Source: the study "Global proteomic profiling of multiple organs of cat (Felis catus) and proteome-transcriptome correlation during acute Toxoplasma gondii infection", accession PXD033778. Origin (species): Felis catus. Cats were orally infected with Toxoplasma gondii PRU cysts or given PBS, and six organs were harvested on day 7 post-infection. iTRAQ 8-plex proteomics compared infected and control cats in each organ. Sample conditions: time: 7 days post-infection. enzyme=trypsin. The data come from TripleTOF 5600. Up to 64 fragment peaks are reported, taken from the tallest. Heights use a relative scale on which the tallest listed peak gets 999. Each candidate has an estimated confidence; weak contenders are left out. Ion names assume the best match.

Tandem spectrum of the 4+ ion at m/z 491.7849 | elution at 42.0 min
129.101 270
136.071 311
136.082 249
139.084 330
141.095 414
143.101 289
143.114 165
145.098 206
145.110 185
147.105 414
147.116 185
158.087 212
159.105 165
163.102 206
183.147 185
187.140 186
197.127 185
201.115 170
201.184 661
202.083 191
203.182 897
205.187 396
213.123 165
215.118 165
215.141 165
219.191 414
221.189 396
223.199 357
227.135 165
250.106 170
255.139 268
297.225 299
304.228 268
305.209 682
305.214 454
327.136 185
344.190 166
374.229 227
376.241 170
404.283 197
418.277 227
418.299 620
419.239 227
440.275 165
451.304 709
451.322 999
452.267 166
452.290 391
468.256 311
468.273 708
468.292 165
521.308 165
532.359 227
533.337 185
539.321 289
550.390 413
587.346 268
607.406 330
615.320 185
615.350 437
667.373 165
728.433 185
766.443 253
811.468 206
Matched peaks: y1 +K[+304.2054] = 451.322, y2 +V = 550.390, y3 +G = 607.406, b1 +[+304.2054]-Y = 468.273, b2 +F = 615.350, b3 +L = 728.433, b4-H2O = 811.468, a2 = 587.346, whole tag = 305.214
Ranked matches:
1. [+304.2054]-YFLTLENTAGVK[+304.2054] | 99%
Formula: C77[13C]14H146N20[15N]2O25 | Calculated mass: 1963.1240 Da | Error: -6.9 ppm | Intensity explained: 21% | Source protein: Titin (TTN, A0ABI8A553) | Protein positions: 30861-30872 | Measured neutral mass: 1963.110 Da | Stretches of unproven order: T4-A9